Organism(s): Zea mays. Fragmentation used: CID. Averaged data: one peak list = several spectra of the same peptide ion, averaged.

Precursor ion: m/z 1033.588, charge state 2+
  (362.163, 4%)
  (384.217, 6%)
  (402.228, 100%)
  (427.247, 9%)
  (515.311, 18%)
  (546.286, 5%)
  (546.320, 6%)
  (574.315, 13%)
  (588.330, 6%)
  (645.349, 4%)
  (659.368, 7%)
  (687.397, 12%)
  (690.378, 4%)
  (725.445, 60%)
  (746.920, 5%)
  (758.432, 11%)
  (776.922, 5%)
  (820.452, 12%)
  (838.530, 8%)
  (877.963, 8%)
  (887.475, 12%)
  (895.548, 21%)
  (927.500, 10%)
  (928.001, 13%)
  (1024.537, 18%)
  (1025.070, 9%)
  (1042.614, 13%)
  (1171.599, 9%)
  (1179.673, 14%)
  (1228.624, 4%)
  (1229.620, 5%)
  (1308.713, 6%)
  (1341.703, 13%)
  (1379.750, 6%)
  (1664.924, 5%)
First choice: VIVDFLAEHFGLPLLPASK - firm
Molecular formula: C100H156N22O25 | Calculated mass: 2065.1612 Da | Backbone bonds with an ion: 13 of 18
Fragment ions:
  402.228 y4
  515.311 y5
  725.445 y7
  838.530 y8
  895.548 y9
  1042.614 y10
  1179.673 y11
  1308.713 y12
  1379.750 y13
  690.378 y13^2+
  746.920 y14^2+
  820.452 y15^2+
  877.963 y16^2+
  927.500 y17^2+
  427.247 b4
  574.315 b5
  687.397 b6
  758.432 b7
  887.475 b8
  1024.537 b9
  1171.599 b10
  1228.624 b11
  1341.703 b12
  1664.924 b15
  384.217 y4-18
  546.320 a5
  1025.070 parent-17^2+
  362.163 internal-VDF
  928.001 y17^2+ isotope
  1229.620 b11 isotope